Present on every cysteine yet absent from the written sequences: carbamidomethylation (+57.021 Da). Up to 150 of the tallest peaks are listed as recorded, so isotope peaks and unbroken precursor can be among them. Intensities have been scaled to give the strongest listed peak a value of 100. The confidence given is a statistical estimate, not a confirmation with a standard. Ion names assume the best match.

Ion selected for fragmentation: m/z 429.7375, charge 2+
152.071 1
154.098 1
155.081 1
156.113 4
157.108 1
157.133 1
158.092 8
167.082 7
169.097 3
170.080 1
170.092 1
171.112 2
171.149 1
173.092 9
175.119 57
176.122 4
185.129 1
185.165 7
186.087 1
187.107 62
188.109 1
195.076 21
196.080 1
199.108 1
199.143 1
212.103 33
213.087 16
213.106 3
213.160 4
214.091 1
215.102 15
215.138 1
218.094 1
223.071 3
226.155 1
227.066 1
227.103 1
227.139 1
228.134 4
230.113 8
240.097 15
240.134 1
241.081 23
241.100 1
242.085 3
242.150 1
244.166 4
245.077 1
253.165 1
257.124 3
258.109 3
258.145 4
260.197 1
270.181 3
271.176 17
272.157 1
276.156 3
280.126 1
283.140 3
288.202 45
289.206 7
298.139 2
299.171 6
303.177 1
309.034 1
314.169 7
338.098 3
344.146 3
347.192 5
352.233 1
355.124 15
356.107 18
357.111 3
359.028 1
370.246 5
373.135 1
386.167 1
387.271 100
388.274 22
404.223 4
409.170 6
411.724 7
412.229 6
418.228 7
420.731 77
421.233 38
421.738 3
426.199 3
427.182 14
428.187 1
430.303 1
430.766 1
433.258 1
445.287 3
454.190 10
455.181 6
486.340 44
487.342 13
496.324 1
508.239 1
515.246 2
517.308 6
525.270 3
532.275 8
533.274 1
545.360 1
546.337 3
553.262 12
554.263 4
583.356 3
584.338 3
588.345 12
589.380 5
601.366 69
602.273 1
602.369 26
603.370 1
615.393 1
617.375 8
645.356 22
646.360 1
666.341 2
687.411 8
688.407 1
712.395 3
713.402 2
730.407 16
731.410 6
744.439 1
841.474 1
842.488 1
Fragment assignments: 175.119 = y1; 288.202 = y2; 387.271 = y3; 486.340 = y4; 601.366 = y5; 730.407 = y6; 258.109 = b2; 373.135 = b3; 157.108 = y1-H2O; 158.092 = y1-NH3; 271.176 = y2-NH3; 370.246 = y3-NH3; 583.356 = y5-H2O; 584.338 = y5-NH3; 712.395 = y6-H2O; 240.097 = b2-H2O; 241.081 = b2-NH3; 355.124 = b3-H2O; 356.107 = b3-NH3; 454.190 = b4-H2O; 455.181 = b4-NH3; 553.262 = b5-H2O; 666.341 = b6-H2O; 230.113 = a2; 420.731 = precursor-H2O++; 171.149 = internal-VV-CO; 185.165 = internal-VI-CO; 187.107 = internal-DV-CO; 199.143 = internal-VV; 213.160 = internal-VI; 215.102 = internal-DV; 227.066 = internal-ED-H2O; 245.077 = internal-ED; 314.169 = internal-DVV; 344.146 = internal-EDV; 176.122 = y1 isotope; 188.109 = internal-DV-CO isotope; 241.100 = b2-H2O isotope; 242.085 = b2-NH3 isotope; 289.206 = y2 isotope; 357.111 = b3-NH3 isotope; 388.274 = y3 isotope; 421.233 = precursor-H2O++ isotope; 421.738 = precursor-H2O++ 2nd isotope; 487.342 = y4 isotope; 554.263 = b5-H2O isotope; 602.369 = y5 isotope; 603.370 = y5 2nd isotope; 713.402 = y6-H2O isotope; 731.410 = y6 isotope
Peptide: QEDVVIR
How sure: high, 99%
PTMs: none | Elemental formula: C36H63N11O13 | Precursor mass error: -0.3 ppm | Cleavages seen: 6 of 6 | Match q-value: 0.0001 | From protein: Biotin carboxylase (accC, P37798) | Species: Pseudomonas aeruginosa | Measured neutral mass: 857.460 Da | Order taken from the database: none

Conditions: This sample is of Pseudomonas aeruginosa PAO1 origin. The sample: material: cells; medium: M9 minimal medium; time: 16 h (mid-log phase). Proteins were digested with trypsin. Instrument | Q Exactive.